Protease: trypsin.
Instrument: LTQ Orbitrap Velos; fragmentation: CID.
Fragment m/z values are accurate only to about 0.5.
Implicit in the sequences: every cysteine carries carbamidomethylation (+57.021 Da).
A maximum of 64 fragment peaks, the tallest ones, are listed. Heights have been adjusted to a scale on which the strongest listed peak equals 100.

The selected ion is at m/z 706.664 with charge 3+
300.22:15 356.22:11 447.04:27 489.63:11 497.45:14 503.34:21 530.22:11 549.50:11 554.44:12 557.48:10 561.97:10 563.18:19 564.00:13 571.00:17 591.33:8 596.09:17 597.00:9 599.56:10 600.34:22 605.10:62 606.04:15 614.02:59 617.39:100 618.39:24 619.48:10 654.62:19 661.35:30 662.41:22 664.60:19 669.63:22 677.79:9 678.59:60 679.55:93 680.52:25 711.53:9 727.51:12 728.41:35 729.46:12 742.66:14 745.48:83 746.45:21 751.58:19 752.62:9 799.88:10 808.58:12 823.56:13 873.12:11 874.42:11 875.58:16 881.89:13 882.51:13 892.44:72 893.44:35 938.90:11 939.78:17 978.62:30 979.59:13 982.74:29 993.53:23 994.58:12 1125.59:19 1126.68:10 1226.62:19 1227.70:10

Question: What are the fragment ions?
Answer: y3 = 356.22 | y4 = 503.34 | y5 = 617.39 | y6 = 745.48 | y7 = 892.44 | y7^2+ = 447.04 | y8 = 993.53 | y8^2+ = 497.45 | y9^2+ = 571.00 | b6 = 679.55 | b9 = 978.62 | b10 = 1125.59 | b11 = 1226.62 | b11^2+ = 614.02 | b13^2+ = 751.58 | b14^2+ = 808.58 | b17^2+ = 982.74 | y5-NH3 = 600.34 | y6-NH3 = 728.41 | b10-H2O^2+ = 554.44 | b11-H2O^2+ = 605.10 | b12-H2O^2+ = 678.59 | b15-H2O^2+ = 873.12 | y5 13C = 618.39 | b6 13C = 680.52 | y6-NH3 13C = 729.46 | y6 13C = 746.45 | y7 13C = 893.44 | b9 13C = 979.59 | y8 13C = 994.58 | b10 13C = 1126.68 | b11 13C = 1227.70

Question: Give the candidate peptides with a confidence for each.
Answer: NLNHSLPSDFTFQNM[Oxidation]NSK[Label:13C(6)15N(2)]
Posterior probability: 0.99

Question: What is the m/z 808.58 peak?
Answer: m/z 808.58, ion b14^2+, the first 14 residues (NLNHSLPSDFTFQN), charge 2+.

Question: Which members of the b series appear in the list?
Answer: b6, b9, b10, b11, b13, b14 and b17.

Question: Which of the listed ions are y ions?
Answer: y3, y4, y5, y6, y7, y8 and y9.

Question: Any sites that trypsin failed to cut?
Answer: It has none.